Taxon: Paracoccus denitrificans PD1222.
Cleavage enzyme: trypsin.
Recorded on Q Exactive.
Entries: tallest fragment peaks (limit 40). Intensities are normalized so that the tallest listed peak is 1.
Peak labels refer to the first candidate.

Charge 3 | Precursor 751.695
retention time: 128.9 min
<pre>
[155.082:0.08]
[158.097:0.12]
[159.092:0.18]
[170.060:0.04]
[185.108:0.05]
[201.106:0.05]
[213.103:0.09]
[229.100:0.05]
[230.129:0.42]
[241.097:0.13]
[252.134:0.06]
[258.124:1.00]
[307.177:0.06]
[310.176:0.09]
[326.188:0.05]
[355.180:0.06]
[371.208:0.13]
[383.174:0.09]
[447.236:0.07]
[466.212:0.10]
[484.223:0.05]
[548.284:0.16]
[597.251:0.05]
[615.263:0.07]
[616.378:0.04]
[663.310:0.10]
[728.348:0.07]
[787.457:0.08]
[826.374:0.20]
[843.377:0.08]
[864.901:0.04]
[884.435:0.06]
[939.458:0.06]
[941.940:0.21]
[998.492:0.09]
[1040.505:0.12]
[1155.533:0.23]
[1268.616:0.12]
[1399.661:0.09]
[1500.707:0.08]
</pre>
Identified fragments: 155.082 = int. PG, 159.092 = Imm-W, 201.106 = int. PM-CO, 229.100 = int. PM, 230.129 = a2, 252.134 = int. PGP, 258.124 = b2, 310.176 = y2, 371.208 = b3, 383.174 = int. PGPM, 447.236 = y3, 484.223 = int. PGPMT, 548.284 = y4, 615.263 = int. PGPMTM, 663.310 = y5, 826.374 = y6, 864.901 = y14++, 939.458 = y7, 941.940 = y16++, 998.492 = y17++, 1040.505 = y8, 1155.533 = y9, 1268.616 = y10, 1399.661 = y11, 1500.707 = y12
Matches:
1) WALPGPMTMIDTLYDTHYK 99%
Formula: C104H153N23O29S2 | Protein match: Methionine synthase (B12-independent) (Pden_1355, A1B1R3) | Protein's organism: Paracoccus denitrificans | Order taken from the database: W1-A2, P4-G5, P6-M7, Y18-K19